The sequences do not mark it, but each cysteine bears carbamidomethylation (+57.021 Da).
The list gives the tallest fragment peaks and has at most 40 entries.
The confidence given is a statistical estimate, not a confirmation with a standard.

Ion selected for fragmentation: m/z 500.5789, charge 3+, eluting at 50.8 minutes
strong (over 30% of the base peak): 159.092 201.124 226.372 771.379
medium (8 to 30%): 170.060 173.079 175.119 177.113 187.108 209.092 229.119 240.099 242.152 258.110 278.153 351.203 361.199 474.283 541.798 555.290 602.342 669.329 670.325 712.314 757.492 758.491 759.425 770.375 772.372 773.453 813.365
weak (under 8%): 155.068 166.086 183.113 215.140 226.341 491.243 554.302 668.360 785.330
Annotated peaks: 159.09 is imm(W), 175.12 is y1, 240.10 is b2-H2O, 258.11 is b2, 361.20 is y2, 541.80 is y9++, 668.36 is y5
Leading candidate: EQCPGFLLHGWR - 0.90
Modified residues: only the fixed ones
Calculated monoisotopic mass: 1498.7140 Da
Mass error: +0.6 ppm
Protein: Prickle planar cell polarity protein 3 (PRICKLE3, O43900)
Location: 32-43
Organism: Homo sapiens
Neutral mass: 1498.715 Da
Stretches of unproven order: E1-Q2, P4-L7, L8-G10

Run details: The sample under study is from Homo sapiens. Sample details: strain: MCF7; material: cells; extract: pan-14-3-3 immunoprecipitation. The digest was prepared with trypsin. Tandem mass spectra were obtained on Orbitrap Exploris 480 by means of HCD fragmentation.